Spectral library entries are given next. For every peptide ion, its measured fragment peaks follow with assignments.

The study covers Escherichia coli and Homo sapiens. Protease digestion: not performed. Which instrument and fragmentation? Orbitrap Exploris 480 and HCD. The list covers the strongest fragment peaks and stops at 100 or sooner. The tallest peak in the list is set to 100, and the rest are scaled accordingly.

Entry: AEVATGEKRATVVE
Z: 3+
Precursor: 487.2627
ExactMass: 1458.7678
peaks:
110.07,"15"
120.08,"3"
129.10,"18"
130.05,"20" y1-H2O
136.08,"6"
143.12,"11" internal-VA-CO
145.10,"4"
148.06,"72" y1
155.08,"21"
171.11,"14" internal-VA
171.15,"3" internal-VV-CO
173.09,"100" a2
173.13,"5" internal-TV-CO
183.11,"3" internal-TV-H2O
199.14,"3" internal-VV
200.14,"11"
201.09,"83" b2
201.12,"11" internal-TV
229.12,"4" y2-H2O
247.13,"22" y2
272.16,"4" a3
300.16,"16" b3
371.19,"4" b4
389.54,"3"
389.88,"4"
395.21,"3"
398.21,"4"
398.54,"9"
404.54,"10"
408.23,"3"
422.24,"8"
428.24,"5"
443.76,"6"
448.76,"4"
457.76,"15"
462.77,"4"
471.77,"8"
472.26,"5"
480.91,"4"
493.29,"17"
494.78,"4" y9 2+
498.29,"10"
499.24,"6"
499.75,"4"
507.29,"17"
536.29,"4" y10-H2O 2+
542.83,"11"
545.30,"21" y10 2+
547.82,"4"
548.80,"5"
556.82,"8"
557.81,"7"
562.81,"5"
571.81,"6" y11-H2O 2+
580.82,"33" y11 2+
583.80,"4"
584.31,"12"
589.31,"5"
592.31,"8"
593.33,"14"
597.31,"14"
598.33,"6" b12-H2O 2+
605.81,"5"
606.31,"26"
607.33,"10" b12 2+
607.84,"4"
612.35,"5"
612.84,"3"
619.84,"4"
621.35,"9" y12-H2O 2+
630.35,"63" y12 2+
632.84,"3"
633.33,"8"
641.35,"4"
641.85,"19"
655.43,"4"
655.84,"7"
685.86,"7" y13-H2O 2+
686.38,"6"
694.87,"14" y13 2+
742.42,"11"
747.37,"7"
755.42,"4"
802.48,"6" y7
813.48,"4"
815.45,"4"
825.45,"3"
841.49,"13"
843.47,"18"
886.51,"3"
897.49,"3"
914.51,"20"
942.54,"15"
985.58,"4"
988.54,"14" y9
995.57,"3"
1013.57,"23"
1089.59,"15" y10
1112.64,"4"
1160.63,"5" y11
//
Confidence: 99%

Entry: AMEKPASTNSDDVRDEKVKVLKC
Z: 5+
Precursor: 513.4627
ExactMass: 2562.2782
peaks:
110.07,"5"
122.03,"4" y1
127.09,"68"
129.10,"100"
132.10,"5"
136.08,"9"
141.10,"12"
155.08,"3"
169.10,"16"
175.09,"56" a2
203.08,"14" b2
222.12,"6"
233.10,"7" y2-NH3
240.13,"46"
242.19,"4"
250.12,"11" y2
256.13,"5" internal-PAS
258.14,"4"
261.09,"4"
363.21,"7" y3
371.20,"4" internal-DVR
393.29,"5"
439.60,"33" y11 3+
453.25,"8"
462.28,"5" y4
464.78,"4" y8-H2O 2+
473.79,"9" y8 2+
477.94,"4" y12 3+
485.29,"3"
485.59,"4"
500.26,"3"
505.28,"3"
506.93,"8"
507.26,"9"
526.77,"7"
527.03,"9"
534.33,"5"
545.29,"9" y14 3+
554.54,"3"
554.79,"3"
558.79,"4"
559.05,"5"
569.34,"3"
571.96,"3"
577.64,"4"
578.30,"5"
583.31,"9" y15 3+
586.55,"5"
586.81,"8"
590.37,"6" y5
593.70,"3"
594.04,"6"
598.40,"5"
598.88,"4"
611.31,"5"
615.32,"5"
617.32,"3"
623.82,"6"
624.07,"7"
628.31,"9" b6
644.31,"3"
646.01,"5" y17 3+
656.02,"3"
658.89,"17" y11 2+
661.68,"9"
662.36,"7"
689.44,"4" y6
690.02,"4"
690.34,"6"
690.69,"8"
692.87,"3"
693.37,"5"
696.03,"8"
696.36,"13"
697.34,"4" b7-H2O
702.03,"40" y19 3+
712.39,"4"
713.40,"3"
715.35,"5" b7
716.40,"5" y12 2+
731.32,"4"
741.39,"4"
744.73,"4" y20 3+
756.92,"4"
773.92,"6" y13 2+
788.30,"8"
813.93,"3"
814.43,"3"
817.43,"14" y14 2+
822.93,"3"
843.93,"3"
865.95,"4" y15-NH3 2+
874.46,"11" y15 2+
894.39,"3"
908.48,"4"
924.98,"4" y16 2+
927.98,"4"
968.49,"18" y17 2+
1004.01,"11" y18 2+
1045.44,"3"
//
Confidence: 99%

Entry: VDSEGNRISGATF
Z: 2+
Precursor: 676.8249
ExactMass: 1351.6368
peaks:
110.07,"43"
113.07,"9"
120.08,"56" Imm-F
129.10,"100"
136.08,"31"
143.12,"9"
157.13,"13"
161.07,"8"
166.09,"68" y1
167.02,"17"
169.10,"21"
169.13,"26"
173.09,"15" internal-AT
173.13,"30" internal-IS-CO
185.13,"18"
185.16,"8"
186.12,"12"
187.11,"34" a2
189.07,"8"
189.09,"8" internal-SE-CO
201.09,"20"
201.12,"10" internal-IS
207.11,"9"
215.10,"51" b2
215.14,"10"
216.10,"8"
217.08,"10" internal-SE
217.14,"11"
221.09,"43"
226.12,"8"
230.11,"10" internal-GAT
240.13,"7"
249.12,"15" y2-H2O
256.17,"24"
267.13,"80" y2
272.12,"24"
284.12,"8" b3-H2O
292.13,"50"
302.13,"11" b3
317.14,"7" internal-SGAT
343.16,"15"
357.22,"9"
377.18,"9" y4-H2O
385.21,"21"
428.25,"8"
456.25,"8"
464.21,"8" y5-H2O
492.21,"8"
605.85,"7"
619.84,"8"
656.35,"9"
658.33,"8"
659.35,"7"
662.39,"17"
667.82,"7" p-H2O 2+
668.33,"8"
739.38,"7"
744.36,"9"
751.41,"8" y7
757.39,"9"
758.34,"24" b7
801.38,"9"
828.43,"9"
843.44,"15" a8
844.43,"12"
848.44,"9"
856.45,"15"
865.45,"10" y8
871.43,"18" b8
872.43,"29"
876.88,"7"
877.38,"10"
904.46,"11" y9-H2O
905.46,"14"
913.97,"17"
914.47,"20"
922.47,"55" y9
929.47,"10"
930.47,"11" a9
941.44,"10"
958.46,"22" b9
959.45,"11"
973.46,"17"
987.46,"16"
988.48,"11"
1015.48,"23" b10
1051.52,"16" y10
1058.52,"43" a11
1068.51,"9" b11-H2O
1069.50,"9" b11-NH3
1086.52,"74" b11
1088.50,"10"
1120.54,"10" y11-H2O
1138.55,"61" y11
1143.55,"8"
1159.58,"9" a12
1169.56,"10" b12-H2O
1187.57,"21" b12
1235.57,"10" y12-H2O
1253.58,"34" y12
//
Confidence: 99%